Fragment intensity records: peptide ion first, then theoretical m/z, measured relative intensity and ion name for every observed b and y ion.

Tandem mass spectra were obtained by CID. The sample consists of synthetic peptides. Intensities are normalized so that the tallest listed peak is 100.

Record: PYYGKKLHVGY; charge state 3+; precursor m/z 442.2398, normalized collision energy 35
- 532.798 100 "y9^2"
- 614.330 64 "y10^2"
- 543.808 54 "b9^2"
- 494.274 47 "b8^2"
- 261.123 39 "b2"
- 572.319 36 "b10^2"
- 182.081 33 "y1"
- 239.103 27 "y2"
- 358.708 19 "y6^2"
- 424.187 14 "b3"
- 588.314 11 "y5"
- 338.171 10 "y3"
- 369.203 7 "b6^2"
- 425.745 7 "b7^2"
- 716.409 7 "y6"
- 451.266 6 "y8^2"
- 475.230 6 "y4"
- 609.303 6 "b5"
- 481.208 5 "b4"
- 422.756 4 "y7^2"
- 901.525 3 "y8"
- 305.155 2 "b5^2"

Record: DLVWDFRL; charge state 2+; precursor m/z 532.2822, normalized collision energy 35
- 736.378 100 "y5"
- 418.227 34 "y6^2"
- 328.187 33 "b3"
- 835.446 32 "y6"
- 229.118 29 "b2"
- 466.735 29 "b7^2"
- 550.298 20 "y4"
- 514.266 16 "b4"
- 435.271 9 "y3"
- 932.462 9 "b7"
- 629.293 5 "b5"
- 474.769 3 "y7^2"
- 288.203 2 "y2"
- 776.361 2 "b6"
- 368.692 1 "y5^2"

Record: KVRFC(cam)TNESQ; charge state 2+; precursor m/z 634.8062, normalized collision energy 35
- 561.772 100 "b9^2"
- 518.256 56 "b8^2"
- 1035.504 55 "b8"
- 1122.536 35 "b9"
- 570.759 24 "y9^2"
- 906.461 22 "b7"
- 234.108 21 "y2"
- 1140.510 19 "y9"
- 1041.442 17 "y8"
- 384.272 13 "b3"
- 531.340 10 "b4"
- 792.419 9 "b6"
- 885.341 9 "y7"
- 578.242 8 "y5"
- 691.371 7 "b5"
- 453.734 5 "b7^2"
- 477.194 5 "y4"
- 521.225 4 "y8^2"
- 738.272 4 "y6"
- 363.151 3 "y3"
- 396.713 2 "b6^2"
- 228.171 1 "b2"
- 346.189 1 "b5^2"

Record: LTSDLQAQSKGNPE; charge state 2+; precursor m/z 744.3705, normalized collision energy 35
- 1243.628 100 "b12"
- 245.113 37 "y2"
- 670.844 26 "b13^2"
- 830.400 20 "y8"
- 631.305 17 "y6"
- 729.378 16 "b7"
- 759.363 12 "y7"
- 622.318 11 "b12^2"
- 958.459 10 "y9"
- 658.341 9 "b6"
- 687.828 9 "y13^2"
- 1072.563 8 "b10"
- 544.273 6 "y5"
- 857.436 6 "b8"
- 417.198 5 "b4"
- 1071.543 5 "y10"
- 530.282 4 "b5"
- 637.305 4 "y12^2"
- 1129.585 4 "b11"
- 944.468 3 "b9"
- 359.156 2 "y3"
- 565.296 2 "b11^2"
- 1273.602 2 "y12"
- 416.178 1 "y4"

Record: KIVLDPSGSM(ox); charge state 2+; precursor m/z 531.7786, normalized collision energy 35
- 569.366 100 "b5"
- 494.192 87 "y5"
- 609.218 77 "y6"
- 454.339 69 "b4"
- 722.303 29 "y7"
- 897.504 24 "b9"
- 341.255 21 "b3"
- 821.371 15 "y8"
- 753.451 13 "b7"
- 166.053 12 "y1"
- 810.472 12 "b8"
- 310.107 6 "y3"
- 253.085 5 "y2"
- 242.186 4 "b2"
- 397.139 4 "y4"
- 449.256 3 "b9^2"
- 666.419 3 "b6"

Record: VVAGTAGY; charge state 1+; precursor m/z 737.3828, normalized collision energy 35
- 539.246 100 "y6"
- 499.287 71 "b6"
- 556.309 37 "b7"
- 468.209 21 "y5"
- 428.250 20 "b5"
- 411.187 9 "y4"
- 310.140 5 "y3"
- 327.203 3 "b4"
- 638.314 3 "y7"
- 239.103 2 "y2"
- 270.181 2 "b3"

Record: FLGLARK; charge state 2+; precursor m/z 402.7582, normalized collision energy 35
- 544.357 100 "y5"
- 261.160 20 "b2"
- 329.705 14 "b6^2"
- 374.251 12 "y3"
- 272.682 8 "y5^2"
- 318.181 6 "b3"
- 487.335 4 "y4"
- 657.441 4 "y6"
- 658.404 4 "b6"
- 147.113 1 "y1"
- 303.214 1 "y2"

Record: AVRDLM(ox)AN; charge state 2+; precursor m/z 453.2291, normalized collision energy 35
- 773.397 100 "b7"
- 702.360 88 "b6"
- 387.202 39 "b7^2"
- 204.098 36 "y2"
- 351.133 32 "y3"
- 735.345 23 "y6"
- 555.325 21 "b5"
- 327.214 18 "b3"
- 133.061 16 "y1"
- 579.244 11 "y5"
- 171.113 5 "b2"
- 442.241 5 "b4"
- 417.711 2 "y7^2"
- 464.217 2 "y4"

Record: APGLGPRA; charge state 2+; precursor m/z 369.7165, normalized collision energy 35
- 334.198 100 "y7^2"
- 400.230 41 "y4"
- 570.336 34 "y6"
- 339.203 22 "b4"
- 169.097 8 "b2"
- 343.209 8 "y3"
- 513.314 5 "y5"
- 226.119 4 "b3"
- 396.224 4 "b5"
- 325.193 3 "b7^2"
- 285.672 2 "y6^2"
- 667.389 2 "y7"